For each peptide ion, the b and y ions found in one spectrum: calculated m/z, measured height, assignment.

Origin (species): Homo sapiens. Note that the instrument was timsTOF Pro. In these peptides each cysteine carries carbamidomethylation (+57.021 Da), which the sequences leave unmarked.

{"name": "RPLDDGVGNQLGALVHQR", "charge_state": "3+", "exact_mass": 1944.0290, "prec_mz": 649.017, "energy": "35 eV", "peak_list": {"539.305": [100, "y4"], "654.321": [93, "b6"], "893.532": [56, "y8"], "780.448": [53, "y7"], "462.730": [52, "b9++"], "482.272": [48, "b4"], "753.389": [43, "b7"], "583.302": [39, "b11++"], "597.299": [36, "b5"], "753.407": [35, "b15++"], "652.389": [34, "y5"], "732.389": [31, "y14++"], "526.760": [27, "b10++"], "440.236": [25, "y3"], "810.410": [24, "b8"], "924.453": [24, "b9"], "1052.512": [20, "b10"], "723.426": [15, "y6"]}}

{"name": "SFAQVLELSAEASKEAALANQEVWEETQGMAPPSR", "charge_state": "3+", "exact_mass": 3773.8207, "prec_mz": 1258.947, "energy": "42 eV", "peak_list": {"456.257": [100, "y4"], "527.294": [91, "y5"], "1093.021": [52, "y20++"], "923.483": [45, "b18++"], "888.483": [43, "b8"], "1080.053": [41, "b21++"], "1194.108": [36, "b23++"], "929.923": [34, "y16++"], "1265.106": [31, "y23++"], "1351.669": [31, "b25++"], "658.334": [30, "y6"], "1661.838": [30, "b16"], "866.941": [28, "b17++"], "359.204": [27, "y3"], "1073.504": [26, "y10"], "1660.293": [25, "b31++"], "1246.631": [24, "b12"], "831.423": [23, "b16++"], "715.356": [21, "y7"], "1202.547": [20, "y11"], "843.414": [18, "y8"], "1461.758": [18, "b14"], "975.515": [10, "b9"], "944.462": [10, "y9"], "965.442": [7, "y17++"], "646.356": [3, "b6"]}}

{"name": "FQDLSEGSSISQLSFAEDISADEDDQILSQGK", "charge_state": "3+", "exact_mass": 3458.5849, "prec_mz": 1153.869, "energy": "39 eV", "peak_list": {"419.225": [100, "y4"], "917.421": [76, "y17++"], "1155.043": [74, "y21++"], "990.955": [61, "y18++"], "532.309": [49, "y5"], "1405.644": [47, "y13"], "504.245": [45, "b4"], "1034.471": [43, "y19++"], "1064.490": [37, "b10"], "204.134": [37, "y2"], "1003.505": [36, "y9"], "951.405": [34, "b9"], "817.381": [31, "y15++"], "864.373": [28, "b8"], "1247.575": [24, "y11"], "1132.548": [15, "y10"]}}

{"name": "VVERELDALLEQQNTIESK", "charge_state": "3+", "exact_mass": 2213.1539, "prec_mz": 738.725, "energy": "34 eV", "peak_list": {"513.285": [100, "b9++"], "421.224": [79, "b7++"], "456.743": [78, "b8++"], "363.187": [76, "y3"], "476.271": [72, "y4"], "819.421": [70, "y7"], "1076.522": [69, "y9"], "819.428": [64, "b14++"], "841.441": [56, "b7"], "234.145": [50, "y2"], "726.414": [49, "b6"], "691.362": [47, "y6"], "1025.563": [47, "b9"], "1138.647": [46, "b10"], "577.319": [38, "y5"], "1189.606": [37, "y10"], "912.479": [28, "b8"], "869.952": [21, "b15++"], "117.576": [7, "y2++"], "346.185": [7, "y6++"], "947.479": [7, "y8"]}}

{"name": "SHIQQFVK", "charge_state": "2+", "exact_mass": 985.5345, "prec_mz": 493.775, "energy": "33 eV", "peak_list": {"338.182": [100, "b3"], "594.299": [73, "b5"], "225.098": [66, "b2"], "762.451": [49, "y6"], "840.436": [44, "b7"], "741.368": [43, "b6"], "649.367": [40, "y5"]}}

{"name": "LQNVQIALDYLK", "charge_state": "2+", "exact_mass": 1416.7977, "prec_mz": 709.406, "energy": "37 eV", "peak_list": {"835.492": [100, "y7"], "356.193": [72, "b3"], "538.287": [69, "y4"], "963.551": [69, "y8"], "722.408": [67, "y6"], "242.150": [60, "b2"], "767.441": [60, "b7"], "1176.662": [60, "y10"], "423.260": [59, "y3"], "1062.619": [53, "y9"], "455.261": [50, "b4"], "583.320": [50, "b5"], "651.371": [48, "y5"], "995.552": [28, "b9"], "696.404": [25, "b6"]}}

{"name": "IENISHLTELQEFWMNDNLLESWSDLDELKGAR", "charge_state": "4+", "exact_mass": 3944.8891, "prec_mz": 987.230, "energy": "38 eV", "peak_list": {"639.838": [100, "b11++"], "1103.526": [76, "y19++"], "544.357": [64, "y5"], "777.894": [62, "b13++"], "809.907": [55, "y14++"], "1038.006": [46, "y18++"], "901.510": [45, "y8"], "870.933": [44, "b14++"], "980.984": [40, "y17++"], "470.261": [36, "b4"], "519.267": [34, "b9++"], "704.359": [20, "b12++"], "1334.621": [12, "y22++"], "1505.723": [5, "y13"]}}